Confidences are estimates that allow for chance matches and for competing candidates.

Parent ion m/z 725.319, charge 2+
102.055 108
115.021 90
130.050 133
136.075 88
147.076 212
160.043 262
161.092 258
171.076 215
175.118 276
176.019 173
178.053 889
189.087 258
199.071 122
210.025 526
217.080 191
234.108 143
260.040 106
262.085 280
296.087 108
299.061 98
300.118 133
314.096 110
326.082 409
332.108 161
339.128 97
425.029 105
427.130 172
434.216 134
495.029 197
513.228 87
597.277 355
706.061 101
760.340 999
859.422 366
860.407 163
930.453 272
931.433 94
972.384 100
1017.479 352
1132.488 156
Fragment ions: y_1+ +R (175.118); y_3+ +C(+57.02)V (434.216); y_4+ +Y (597.277); y_5+ +Y (760.340); y_6+ +V (859.422); y_7+ +A (930.453); y_8+ +S (1017.479); b_2+ +TS (189.087); b_2-H2O+ (171.076); b_3-H2O+ (300.118); a_2+ (161.092); internal-SE-H2O (199.071); internal-SE (217.080); internal-SED-H2O (314.096); internal-SED (332.108); E immonium (102.055); Y immonium (136.075)
Putative peptide: TSEDSAVYYC(+57.02)VR
Probability correct: 0.99
Alternatives: none
PTMs: carbamidomethylation on C10; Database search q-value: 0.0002; Observed mass: 1448.623 Da; Residues whose order the peaks leave open: T1-S2, E3-D4, C10-V11

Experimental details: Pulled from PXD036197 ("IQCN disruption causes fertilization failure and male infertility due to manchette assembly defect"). Species: Mus musculus. Conditions of this sample: strain: C57BL/6J; material: testis; time: 8 weeks of age; extract: calmodulin immunoprecipitation eluate. Protein digestion was performed with trypsin. Mass spectrometer: Q Exactive HF. Charge deconvolution was applied to those fragments whose charge was readable.